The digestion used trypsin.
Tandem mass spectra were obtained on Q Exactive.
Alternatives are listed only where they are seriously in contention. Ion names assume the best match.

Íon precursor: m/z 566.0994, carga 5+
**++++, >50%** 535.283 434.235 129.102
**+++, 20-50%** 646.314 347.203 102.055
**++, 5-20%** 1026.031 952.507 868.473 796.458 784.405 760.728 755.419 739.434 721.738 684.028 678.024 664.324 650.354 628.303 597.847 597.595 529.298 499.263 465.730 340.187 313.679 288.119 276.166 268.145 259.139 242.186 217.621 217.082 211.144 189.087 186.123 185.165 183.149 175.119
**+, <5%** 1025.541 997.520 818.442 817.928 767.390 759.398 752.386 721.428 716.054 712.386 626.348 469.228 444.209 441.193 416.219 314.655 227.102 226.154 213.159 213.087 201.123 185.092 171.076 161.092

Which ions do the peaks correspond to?
175.119 = y1, 276.166 = y2, 347.203 = y3, 434.235 = y4, 217.621 = y4 2+, 535.283 = y5, 268.145 = y5 2+, 664.324 = y6, 242.186 = b2, 529.298 = b5, 626.348 = b6, 313.679 = b6 2+, 739.434 = b7, 868.473 = b8, 997.520 = b9, 499.263 = b9 2+, 1025.541 = b19 2+, 684.028 = b19 3+, 259.139 = y2-NH3, 646.314 = y6-H2O, 759.398 = y7-H2O, 721.428 = b7-H2O, 161.092 = internal TS-CO, 171.076 = internal TS-H2O, 183.149 = internal PL-CO, 186.123 = internal GK, 189.087 = internal TS, 211.144 = internal PL, 217.082 = internal SE, 226.154 = internal KP, 227.102 = internal PE, 288.119 = internal SEA, 340.187 = internal PLE, 469.228 = internal PLEE, 102.055 = immonium E

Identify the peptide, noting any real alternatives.
LKSEAPLEETGKPKPEVDTLETSATR
Posterior probability: 98%

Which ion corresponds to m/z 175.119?
Assignment for m/z 175.119: y1, i.e. the last residue (R), charge 1+.

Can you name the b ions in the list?
b2, b5, b6, b7, b8, b9 and b19.

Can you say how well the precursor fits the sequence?
m/z (calc) = 566.1004; error = -1.8 ppm.

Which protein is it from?
RRM domain-containing protein (BN1205_025340, B9PHI3), residues 94 to 119.